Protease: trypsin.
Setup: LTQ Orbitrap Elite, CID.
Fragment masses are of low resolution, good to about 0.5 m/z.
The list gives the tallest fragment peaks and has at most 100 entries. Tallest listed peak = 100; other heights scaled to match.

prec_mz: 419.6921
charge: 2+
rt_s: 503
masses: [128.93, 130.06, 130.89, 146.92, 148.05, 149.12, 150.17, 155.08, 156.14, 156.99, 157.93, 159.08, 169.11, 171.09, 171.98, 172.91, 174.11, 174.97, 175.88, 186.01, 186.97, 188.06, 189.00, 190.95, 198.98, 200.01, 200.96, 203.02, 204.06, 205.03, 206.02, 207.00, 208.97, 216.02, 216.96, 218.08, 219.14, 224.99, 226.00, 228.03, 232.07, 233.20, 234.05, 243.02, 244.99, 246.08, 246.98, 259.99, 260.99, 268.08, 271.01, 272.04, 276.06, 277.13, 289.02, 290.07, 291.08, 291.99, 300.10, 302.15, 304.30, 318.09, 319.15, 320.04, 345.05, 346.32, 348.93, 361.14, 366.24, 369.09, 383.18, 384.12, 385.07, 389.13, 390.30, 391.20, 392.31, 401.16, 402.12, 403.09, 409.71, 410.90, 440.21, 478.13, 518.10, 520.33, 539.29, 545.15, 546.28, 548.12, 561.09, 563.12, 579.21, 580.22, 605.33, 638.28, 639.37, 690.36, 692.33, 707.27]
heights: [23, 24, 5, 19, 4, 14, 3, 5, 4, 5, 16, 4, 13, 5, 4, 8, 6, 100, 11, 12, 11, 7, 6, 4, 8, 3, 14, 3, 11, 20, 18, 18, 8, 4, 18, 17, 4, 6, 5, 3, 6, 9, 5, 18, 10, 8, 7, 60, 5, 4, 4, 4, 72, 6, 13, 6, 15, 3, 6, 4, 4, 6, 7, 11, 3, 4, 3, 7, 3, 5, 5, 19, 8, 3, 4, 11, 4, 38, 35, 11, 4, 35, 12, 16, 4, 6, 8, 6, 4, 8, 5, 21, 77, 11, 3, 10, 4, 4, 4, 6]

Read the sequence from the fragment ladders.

Neutral precursor mass: 837.370 Da, from m/z 419.6921 at charge 2+.

y ions, from the C-terminus, starting at water plus a proton (19.018):
y1 174.97: +155.95 = R
y2 276.06: +101.09 = T
y3 391.20: +115.14 = D
y4 478.13: +86.93 = S
y5 579.21: +101.08 = T
y6 707.27: +128.06 = K/Q
Whole peptide (MH+) minus the last y ion: 131.11 = M

b-ion ladder, read starting at the N-terminus, from a single proton (1.007):
b2 259.99: +258.98 = maybe C(+57.02) + V, or K/Q + M; order not shown
b3 361.14: +101.15 = T
b5 563.12: +201.98 = maybe A + M, or D + S, or T + T; order not shown
Gap between the last b ion and the whole peptide (MH+, less water): 257.25 = maybe A + W, or C(+57.02) + P, or E + K/Q, or R + T; order not shown

The matched sequence, MQTSDTR, has a theoretical mass of 837.365 Da. The ladders do not distinguish K from Q.

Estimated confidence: 99%
Ion assignments: y1-H2O 156.99, y1 174.97, a2 232.07, b2-NH3 243.02, b2 259.99, y2 276.06, b3 361.14, y3 391.20, y3 iso1 392.31, p-H2O^2+ 410.90, y4 478.13, b5-H2O 545.15, b5 563.12, y5 579.21, y5 iso1 580.22, y6 707.27